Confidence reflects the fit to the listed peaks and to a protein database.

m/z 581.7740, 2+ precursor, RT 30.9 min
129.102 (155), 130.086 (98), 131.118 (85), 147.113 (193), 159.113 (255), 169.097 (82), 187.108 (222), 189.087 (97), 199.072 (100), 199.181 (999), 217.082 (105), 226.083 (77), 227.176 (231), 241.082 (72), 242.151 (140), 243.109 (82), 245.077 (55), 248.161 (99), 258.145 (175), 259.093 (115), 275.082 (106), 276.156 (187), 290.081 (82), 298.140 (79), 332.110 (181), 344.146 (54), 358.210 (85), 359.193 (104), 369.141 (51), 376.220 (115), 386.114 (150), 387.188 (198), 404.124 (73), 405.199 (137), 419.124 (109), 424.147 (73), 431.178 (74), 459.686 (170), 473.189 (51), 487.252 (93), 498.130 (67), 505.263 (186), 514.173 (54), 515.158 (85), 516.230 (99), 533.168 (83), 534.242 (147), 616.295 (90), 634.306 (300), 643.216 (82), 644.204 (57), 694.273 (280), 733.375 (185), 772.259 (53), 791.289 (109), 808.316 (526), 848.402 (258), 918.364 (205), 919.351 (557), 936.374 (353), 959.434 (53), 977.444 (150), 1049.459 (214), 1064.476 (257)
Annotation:
| m/z | ion |
|---|---|
| 129.10 | y1-H2O |
| 130.09 | y1-NH3 |
| 147.11 | y1 |
| 199.18 | a2 |
| 227.18 | b2 |
| 241.08 | int EE-H2O |
| 242.15 | int LQ |
| 243.11 | int QN |
| 258.15 | y2-H2O |
| 259.09 | int EE |
| 275.08 | int NC[Carbamidomethyl] |
| 276.16 | y2 |
| 290.08 | int C[Carbamidomethyl]E |
| 386.11 | int NC[Carbamidomethyl]E-H2O |
| 387.19 | y3-H2O |
| 404.12 | int NC[Carbamidomethyl]E |
| 405.20 | y3 |
| 419.12 | int C[Carbamidomethyl]EE |
| 459.69 | y7-H2O++ |
| 516.23 | y4-H2O |
| 533.17 | int NC[Carbamidomethyl]EE |
| 534.24 | y4 |
| 694.27 | y5 |
| 791.29 | y6-NH3 |
| 808.32 | y6 |
| 918.36 | y7-H2O |
| 919.35 | y7-NH3 |
| 936.37 | y7 |
| 1049.46 | y8 |
Assignment: ILQNC[Carbamidomethyl]EEEK (prob. 99%)
Modifications: carbamidomethylation on C5
Molecular formula: C47H79N13O19S
Calculated mass: 1161.5336 Da
Bond coverage: 8 of 8
Protein's organism: Fusobacterium nucleatum
Order not fixed by the main ion series: none

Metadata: The sample was prepared from Fusobacterium nucleatum subsp. nucleatum ATCC 23726. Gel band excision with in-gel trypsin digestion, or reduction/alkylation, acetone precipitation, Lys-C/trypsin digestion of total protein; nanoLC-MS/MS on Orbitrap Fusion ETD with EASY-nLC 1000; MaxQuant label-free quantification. Experimental condition: strain: ATCC 23726; material: cells; genome: NZ_CP028109.1. Proteolysis was carried out with trypsin. Data were collected with HCD fragmentation on Orbitrap Fusion.